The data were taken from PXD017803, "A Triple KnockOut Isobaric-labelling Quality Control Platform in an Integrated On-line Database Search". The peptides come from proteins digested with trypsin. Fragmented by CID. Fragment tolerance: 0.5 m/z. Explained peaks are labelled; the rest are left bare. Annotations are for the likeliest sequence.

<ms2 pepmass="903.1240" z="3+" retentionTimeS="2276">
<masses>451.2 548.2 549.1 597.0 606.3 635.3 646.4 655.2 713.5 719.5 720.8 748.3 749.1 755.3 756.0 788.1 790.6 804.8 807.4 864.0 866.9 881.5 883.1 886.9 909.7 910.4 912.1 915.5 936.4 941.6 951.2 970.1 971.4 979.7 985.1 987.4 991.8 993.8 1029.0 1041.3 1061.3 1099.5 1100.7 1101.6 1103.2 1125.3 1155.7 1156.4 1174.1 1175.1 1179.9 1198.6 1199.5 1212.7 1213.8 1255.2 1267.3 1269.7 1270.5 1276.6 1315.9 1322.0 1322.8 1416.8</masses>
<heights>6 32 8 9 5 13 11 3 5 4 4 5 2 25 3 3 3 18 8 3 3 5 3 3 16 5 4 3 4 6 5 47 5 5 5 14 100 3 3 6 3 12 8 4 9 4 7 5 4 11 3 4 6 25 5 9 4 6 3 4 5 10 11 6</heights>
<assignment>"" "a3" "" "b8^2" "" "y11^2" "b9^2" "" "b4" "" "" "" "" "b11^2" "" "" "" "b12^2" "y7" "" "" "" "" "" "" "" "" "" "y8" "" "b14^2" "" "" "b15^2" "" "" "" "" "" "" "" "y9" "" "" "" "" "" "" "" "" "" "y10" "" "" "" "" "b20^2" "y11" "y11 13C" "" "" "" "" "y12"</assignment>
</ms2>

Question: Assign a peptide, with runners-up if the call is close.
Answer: [+304.2054]-TGIHFGC[+57.0215]DVFAVYEGYEGLLR (confidence 0.99)

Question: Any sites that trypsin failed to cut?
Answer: There are none.

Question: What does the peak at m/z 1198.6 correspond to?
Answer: At m/z 1198.6: y10, corresponding to the last 10 residues (VYEGYEGLLR), charge 1+.

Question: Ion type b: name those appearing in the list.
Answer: b4, b8, b9, b11, b12, b14, b15 and b20.